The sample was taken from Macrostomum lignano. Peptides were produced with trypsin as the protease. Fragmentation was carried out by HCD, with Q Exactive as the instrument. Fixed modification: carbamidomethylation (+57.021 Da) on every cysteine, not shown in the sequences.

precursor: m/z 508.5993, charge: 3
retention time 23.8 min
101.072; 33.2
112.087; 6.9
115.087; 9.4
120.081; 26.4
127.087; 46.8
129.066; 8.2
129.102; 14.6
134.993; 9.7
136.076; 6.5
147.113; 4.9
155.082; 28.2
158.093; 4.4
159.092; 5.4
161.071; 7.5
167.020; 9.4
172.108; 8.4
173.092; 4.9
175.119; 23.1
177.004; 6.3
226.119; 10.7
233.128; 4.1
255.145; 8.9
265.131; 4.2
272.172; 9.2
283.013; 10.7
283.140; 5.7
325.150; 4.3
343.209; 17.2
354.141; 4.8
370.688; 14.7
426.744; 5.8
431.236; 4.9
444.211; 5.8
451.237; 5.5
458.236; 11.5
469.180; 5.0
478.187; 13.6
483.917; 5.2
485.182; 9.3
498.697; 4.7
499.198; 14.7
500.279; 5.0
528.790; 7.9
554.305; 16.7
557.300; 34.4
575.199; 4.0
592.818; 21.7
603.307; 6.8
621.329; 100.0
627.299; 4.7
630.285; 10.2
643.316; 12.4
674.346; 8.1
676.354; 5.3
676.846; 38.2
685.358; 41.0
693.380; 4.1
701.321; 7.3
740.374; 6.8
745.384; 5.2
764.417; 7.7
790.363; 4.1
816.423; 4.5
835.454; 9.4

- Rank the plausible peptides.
  GPQGAGGFAARPQGPR
Estimated probability: 99%
Close rivals: none

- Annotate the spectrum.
  Imm-Q (101.072) | Imm-R-17 (112.087) | Imm-F (120.081) | a2 (127.087) | internal GA (129.066) | b2 (155.082) | y1-17 (158.093) | y1 (175.119) | internal PQ (226.119) | a3 (255.145) | b3-18 (265.131) | y2 (272.172) | b3 (283.140) | y8(2+) (426.744) | y9(2+) (500.279) | y10(2+) (528.790) | y5 (554.305) | y11(2+) (557.300) | y12(2+) (592.818) | y13(2+) (621.329) | y14-17(2+) (676.846) | y14(2+) (685.358) | y6-17 (693.380) | y7-17 (764.417) | y8-17 (835.454)

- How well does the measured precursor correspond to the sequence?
  The theoretical value, m/z 508.5990, yields a relative error of +0.5 ppm.

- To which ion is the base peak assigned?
  For m/z 621.329, the assignment is y13(2+): the last 13 residues (GAGGFAARPQGPR), charge 2+.

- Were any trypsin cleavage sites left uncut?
  No.